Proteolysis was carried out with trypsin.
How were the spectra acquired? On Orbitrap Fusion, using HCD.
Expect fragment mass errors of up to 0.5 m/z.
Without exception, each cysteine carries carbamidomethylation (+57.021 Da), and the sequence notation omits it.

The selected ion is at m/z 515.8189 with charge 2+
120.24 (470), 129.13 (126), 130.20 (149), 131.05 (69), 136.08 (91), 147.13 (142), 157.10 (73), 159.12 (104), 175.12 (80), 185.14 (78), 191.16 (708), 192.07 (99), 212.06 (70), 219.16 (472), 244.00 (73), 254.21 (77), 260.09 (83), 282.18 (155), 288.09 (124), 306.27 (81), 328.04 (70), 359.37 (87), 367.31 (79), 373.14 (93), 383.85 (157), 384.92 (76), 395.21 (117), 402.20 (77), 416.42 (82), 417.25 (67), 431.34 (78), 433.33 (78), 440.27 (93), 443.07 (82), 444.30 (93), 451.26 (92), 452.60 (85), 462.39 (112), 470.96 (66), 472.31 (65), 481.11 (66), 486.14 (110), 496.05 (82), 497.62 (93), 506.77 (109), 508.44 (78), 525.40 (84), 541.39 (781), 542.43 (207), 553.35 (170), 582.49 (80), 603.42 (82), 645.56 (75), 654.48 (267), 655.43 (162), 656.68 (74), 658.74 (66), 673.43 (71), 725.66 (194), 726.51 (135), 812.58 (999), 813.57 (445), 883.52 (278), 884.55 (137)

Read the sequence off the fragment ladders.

Neutral precursor mass: 1029.623 Da, from m/z 515.8189 at charge 2+.

Starting from water plus a proton (19.018), the y series reads from the C-terminus:
y1 147.13: +128.11 = K/Q
y2 260.09: +112.96 = L/I
y4 444.30: +184.21 = a gap that fits A + L/I, or P + S (order open)
y5 541.39: +97.09 = P
y6 654.48: +113.09 = L/I
y7 725.66: +71.18 = A
y8 812.58: +86.92 = S
y9 883.52: +70.94 = A
Step from the final y ion to the whole peptide (MH+): 147.11 = F

Beginning at a proton (1.007), read the b ions from the N-terminus:
b2 219.16: +218.15 = a gap that fits A + F, or A + M(+15.99), or M + S (order open)
b3 306.27: +87.11 = S

That gives FASALP(184.21 Da)L(K/Q); these steps do not settle the rest. Mass does not tell L from I, so L stands for either.

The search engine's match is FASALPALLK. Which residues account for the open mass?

184.21 Da is AL, whose residues add up to 184.121.
The whole peptide comes to 1029.622 Da, against 1029.623 measured.

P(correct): 0.99
Fragment matches: 147.13 y1; 260.09 y2; 444.30 y4; 541.39 y5; 654.48 y6; 725.66 y7; 812.58 y8; 883.52 y9; 219.16 b2; 306.27 b3; 129.13 y1-H2O; 433.33 y9-H2O++; 288.09 b3-H2O; 472.31 b5-H2O; 191.16 a2; 506.77 precursor-H2O++; 542.43 y5 isotope; 813.57 y8 isotope